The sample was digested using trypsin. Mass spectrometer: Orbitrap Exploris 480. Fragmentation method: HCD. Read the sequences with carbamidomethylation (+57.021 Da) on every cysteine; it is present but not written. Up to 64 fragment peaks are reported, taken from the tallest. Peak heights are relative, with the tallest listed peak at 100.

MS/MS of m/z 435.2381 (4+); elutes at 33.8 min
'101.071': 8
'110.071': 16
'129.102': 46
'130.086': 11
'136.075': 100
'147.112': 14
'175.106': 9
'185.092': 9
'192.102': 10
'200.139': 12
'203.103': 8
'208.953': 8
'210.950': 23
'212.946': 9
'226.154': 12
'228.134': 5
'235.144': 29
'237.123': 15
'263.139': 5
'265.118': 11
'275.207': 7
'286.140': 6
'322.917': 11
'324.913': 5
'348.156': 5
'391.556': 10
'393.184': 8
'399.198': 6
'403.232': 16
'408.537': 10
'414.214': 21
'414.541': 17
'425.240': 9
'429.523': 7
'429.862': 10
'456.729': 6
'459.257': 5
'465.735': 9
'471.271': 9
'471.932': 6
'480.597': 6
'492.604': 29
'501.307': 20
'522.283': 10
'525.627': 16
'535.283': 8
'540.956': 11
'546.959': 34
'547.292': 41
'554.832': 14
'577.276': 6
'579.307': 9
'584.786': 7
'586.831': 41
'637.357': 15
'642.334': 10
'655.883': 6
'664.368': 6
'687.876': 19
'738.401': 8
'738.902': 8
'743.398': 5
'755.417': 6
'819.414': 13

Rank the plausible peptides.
{"VYTTTPKKPNSAM[Oxidation]RK": "almost certain"}

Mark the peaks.
136.075 (imm Y); 129.102 (y1-H2O); 547.292 (y14 3+ 13C); 586.831 (y10 2+); 546.959 (y14 3+); 492.604 (y13 3+); 235.144 (a2); 687.876 (y12 2+); 637.357 (y11 2+); 147.112 (y1); 554.832 (y10-CH4SO 2+); 819.414 (y7); 130.086 (y1-NH3); 391.556 (y10 3+); 425.240 (y11 3+); 738.902 (y13 2+ 13C); 738.401 (y13 2+); 655.883 (y12-CH4SO 2+); 755.417 (y7-CH4SO); 263.139 (b2)

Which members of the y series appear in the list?
y1, y7, y10, y11, y12, y13 and y14.

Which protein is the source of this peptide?
Small ribosomal subunit protein uS12 (rpsL, Q8A472, Bacteroides thetaiotaomicron), residues 37 to 51; the same sequence is also encoded elsewhere (other genes: 3).

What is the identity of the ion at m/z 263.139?
mz=263.139; ion=b2; description=the first 2 residues (VY), charge 1+